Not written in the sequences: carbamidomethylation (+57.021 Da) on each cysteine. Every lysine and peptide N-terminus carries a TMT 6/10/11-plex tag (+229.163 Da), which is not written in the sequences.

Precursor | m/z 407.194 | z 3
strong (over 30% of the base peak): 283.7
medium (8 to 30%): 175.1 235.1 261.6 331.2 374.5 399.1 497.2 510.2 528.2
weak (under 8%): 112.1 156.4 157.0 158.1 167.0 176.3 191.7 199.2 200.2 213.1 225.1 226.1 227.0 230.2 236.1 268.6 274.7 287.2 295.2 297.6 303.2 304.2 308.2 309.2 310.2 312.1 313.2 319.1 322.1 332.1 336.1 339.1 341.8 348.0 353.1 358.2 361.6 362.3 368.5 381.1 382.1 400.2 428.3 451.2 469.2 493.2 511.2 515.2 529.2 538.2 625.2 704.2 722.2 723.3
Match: TPS(ph)PESHR
Probability: 98%
Lower-ranked matches: -
Modifications: phosphorylation on S3; Calculated mass: 1218.5597 Da; Share of listed intensity explained: 41%; Protein's organism: Homo sapiens; Neutral mass: 1218.560 Da; Residues whose order the peaks leave open: P2-S3
Marked peaks:
ion	m/z
y1	175.1
y2-NH3	295.2
b4-H3PO4 2+	297.6
a1	303.2
y2	312.1
b1	331.2
b5-H3PO4 2+	362.3
p-H3PO4 3+	374.5
y3-NH3	382.1
y3	399.1
b3-H3PO4	497.2
y4-H2O	510.2
y4	528.2
y4 13C	529.2
y5	625.2

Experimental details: Biological source: Homo sapiens. Instrument for these spectra: Orbitrap Fusion. Fragment tolerance: 0.5 m/z.